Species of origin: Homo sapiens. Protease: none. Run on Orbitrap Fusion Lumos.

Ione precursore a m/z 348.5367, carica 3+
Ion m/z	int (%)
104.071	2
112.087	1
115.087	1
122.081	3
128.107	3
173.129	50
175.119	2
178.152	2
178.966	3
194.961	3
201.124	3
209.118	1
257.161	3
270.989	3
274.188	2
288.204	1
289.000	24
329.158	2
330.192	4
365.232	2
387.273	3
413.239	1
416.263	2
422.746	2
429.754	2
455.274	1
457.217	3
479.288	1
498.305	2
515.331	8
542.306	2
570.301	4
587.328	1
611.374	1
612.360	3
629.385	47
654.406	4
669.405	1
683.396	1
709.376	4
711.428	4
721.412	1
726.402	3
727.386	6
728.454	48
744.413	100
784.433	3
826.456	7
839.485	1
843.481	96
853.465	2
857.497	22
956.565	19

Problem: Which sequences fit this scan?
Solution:
1) SLDGRQIRV, very high

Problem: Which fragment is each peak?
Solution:
imm(R-NH3) 112.087
a(2)+ 173.129
b(2)+ 201.124
y(2)-NH3+ 257.161
y(2)+ 274.188
internal DGR 329.158
y(3)+ 387.273
y(7)-H2O++ 413.239
internal GRQI 455.274
internal DGRQ 457.217
y(4)-NH3+ 498.305
y(4)+ 515.331
y(5)-NH3+ 654.406
y(6)-NH3+ 711.428
y(6)+ 728.454
y(7)-NH3+ 826.456
y(7)+ 843.481
y(8)+ 956.565

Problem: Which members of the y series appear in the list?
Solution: y2, y3, y4, y6, y7 and y8.

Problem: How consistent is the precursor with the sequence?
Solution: Theoretical m/z = 348.5367, thus error = -0.1 ppm.

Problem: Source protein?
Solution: RNA-binding protein 3 (RBM3, P98179), residues 71 to 79.